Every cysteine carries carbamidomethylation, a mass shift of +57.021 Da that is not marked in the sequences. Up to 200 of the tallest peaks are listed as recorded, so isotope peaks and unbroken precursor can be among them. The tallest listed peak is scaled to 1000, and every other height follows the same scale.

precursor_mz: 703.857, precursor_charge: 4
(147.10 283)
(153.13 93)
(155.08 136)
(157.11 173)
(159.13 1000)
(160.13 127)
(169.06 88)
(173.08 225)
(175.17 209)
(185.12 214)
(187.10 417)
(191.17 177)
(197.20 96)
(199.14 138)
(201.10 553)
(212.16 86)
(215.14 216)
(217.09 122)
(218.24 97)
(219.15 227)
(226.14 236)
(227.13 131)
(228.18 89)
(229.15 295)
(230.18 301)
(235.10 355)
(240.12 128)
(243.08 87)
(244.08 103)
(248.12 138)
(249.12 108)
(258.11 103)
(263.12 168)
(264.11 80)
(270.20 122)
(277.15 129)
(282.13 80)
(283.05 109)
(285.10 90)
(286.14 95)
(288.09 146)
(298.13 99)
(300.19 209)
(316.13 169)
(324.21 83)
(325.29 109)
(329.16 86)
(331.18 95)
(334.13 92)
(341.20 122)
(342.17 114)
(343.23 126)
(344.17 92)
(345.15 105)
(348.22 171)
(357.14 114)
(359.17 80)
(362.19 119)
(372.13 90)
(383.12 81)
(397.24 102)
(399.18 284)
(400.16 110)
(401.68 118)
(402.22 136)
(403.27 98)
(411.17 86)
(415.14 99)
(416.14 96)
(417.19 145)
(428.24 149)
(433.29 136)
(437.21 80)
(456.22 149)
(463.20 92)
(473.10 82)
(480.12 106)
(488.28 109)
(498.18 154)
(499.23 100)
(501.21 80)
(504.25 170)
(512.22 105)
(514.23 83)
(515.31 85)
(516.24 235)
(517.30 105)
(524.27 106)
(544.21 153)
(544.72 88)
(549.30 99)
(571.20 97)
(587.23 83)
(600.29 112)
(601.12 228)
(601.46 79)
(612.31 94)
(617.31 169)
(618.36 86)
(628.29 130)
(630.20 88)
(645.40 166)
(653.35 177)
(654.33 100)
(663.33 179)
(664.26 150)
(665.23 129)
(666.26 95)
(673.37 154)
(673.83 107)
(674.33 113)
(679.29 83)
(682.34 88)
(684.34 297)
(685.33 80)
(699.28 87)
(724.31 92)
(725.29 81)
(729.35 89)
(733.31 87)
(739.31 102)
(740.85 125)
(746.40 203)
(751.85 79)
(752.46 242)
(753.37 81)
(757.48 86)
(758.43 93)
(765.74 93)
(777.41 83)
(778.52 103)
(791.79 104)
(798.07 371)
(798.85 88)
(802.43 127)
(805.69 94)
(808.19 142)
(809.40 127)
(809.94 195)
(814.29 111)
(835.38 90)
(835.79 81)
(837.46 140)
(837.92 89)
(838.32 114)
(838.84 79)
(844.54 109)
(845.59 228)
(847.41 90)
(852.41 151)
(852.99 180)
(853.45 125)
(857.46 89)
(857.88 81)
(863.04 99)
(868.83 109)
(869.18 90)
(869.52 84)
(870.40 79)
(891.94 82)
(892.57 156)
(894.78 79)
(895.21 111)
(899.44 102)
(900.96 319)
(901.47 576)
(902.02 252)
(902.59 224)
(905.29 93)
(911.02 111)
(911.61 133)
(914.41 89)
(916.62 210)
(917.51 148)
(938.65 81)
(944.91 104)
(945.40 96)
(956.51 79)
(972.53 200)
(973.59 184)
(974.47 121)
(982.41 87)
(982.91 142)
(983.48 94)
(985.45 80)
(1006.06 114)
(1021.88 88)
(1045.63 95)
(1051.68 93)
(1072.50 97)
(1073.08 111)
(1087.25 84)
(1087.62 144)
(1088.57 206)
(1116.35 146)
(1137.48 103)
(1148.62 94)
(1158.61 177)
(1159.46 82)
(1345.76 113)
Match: SVPMSTVFYPSDGVATEKAVELAANTK (confidence 0.99)
PTMs: none
Elemental formula: C124H198N30O42S
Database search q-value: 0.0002
Protein match: Transketolase (Tkt, P40142)
Species: Mus musculus
Measured neutral mass: 2811.399 Da
Fragment annotation: [(147.10, "y1+"), (248.12, "y2+"), (362.19, "y3+"), (433.29, "y4+"), (504.25, "y5+"), (617.31, "y6+"), (746.40, "y7+"), (845.59, "y8+"), (916.62, "y9+"), (1345.76, "y13+"), (751.85, "y15++"), (901.47, "y18++"), (187.10, "b2+"), (230.18, "y2-H2O+"), (159.13, "a2+"), (618.36, "y6+ 13C"), (917.51, "y9+ 13C")]

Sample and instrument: Sample origin: Mus musculus. Digestion was done with trypsin. Expect fragment mass errors of up to 0.5 m/z.